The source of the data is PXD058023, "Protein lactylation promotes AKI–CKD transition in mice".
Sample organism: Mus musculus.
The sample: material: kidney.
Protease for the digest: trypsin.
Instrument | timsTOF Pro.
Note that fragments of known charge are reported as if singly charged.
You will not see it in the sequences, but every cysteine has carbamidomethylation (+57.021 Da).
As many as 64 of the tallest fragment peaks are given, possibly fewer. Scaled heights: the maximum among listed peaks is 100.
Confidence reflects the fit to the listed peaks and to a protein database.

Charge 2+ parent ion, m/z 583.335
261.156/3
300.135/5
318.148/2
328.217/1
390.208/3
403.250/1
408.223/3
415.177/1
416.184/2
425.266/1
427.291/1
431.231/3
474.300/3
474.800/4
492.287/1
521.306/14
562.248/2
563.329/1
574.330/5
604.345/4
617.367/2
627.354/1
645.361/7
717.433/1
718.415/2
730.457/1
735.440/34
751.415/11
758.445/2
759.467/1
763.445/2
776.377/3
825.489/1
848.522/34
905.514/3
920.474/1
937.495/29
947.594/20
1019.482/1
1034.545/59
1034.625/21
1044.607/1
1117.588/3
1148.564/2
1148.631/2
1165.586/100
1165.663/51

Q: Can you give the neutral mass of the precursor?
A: M = (m/z − 1.00728) × 2 = 1164.655 Da.

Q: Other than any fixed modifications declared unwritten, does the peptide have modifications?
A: Yes. Modification(s): hydroxyisobutyrylation on K5.

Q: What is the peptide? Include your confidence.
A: MSVLK(hib)LFNK [90%]

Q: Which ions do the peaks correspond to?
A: 1165.66 -> parent+, 735.44 -> y5+, 848.52 -> y6+, 1034.63 -> y8+, 947.59 -> y7+, 521.31 -> y4+, 645.36 -> b5+, 574.33 -> parent-H2O++, 300.14 -> b3-H2O+, 905.51 -> b7+, 261.16 -> y2+, 474.30 -> y7++, 408.22 -> y3+, 431.23 -> b4+, 758.45 -> b6+, 318.15 -> b3+, 718.42 -> y5-NH3+, 617.37 -> a5+, 427.29 -> internal-VLK(hib), 627.35 -> b5-H2O+

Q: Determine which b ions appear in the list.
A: b3, b4, b5, b6 and b7.

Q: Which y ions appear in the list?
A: y2, y3, y4, y5, y6, y7 and y8.

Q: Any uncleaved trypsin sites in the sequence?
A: None.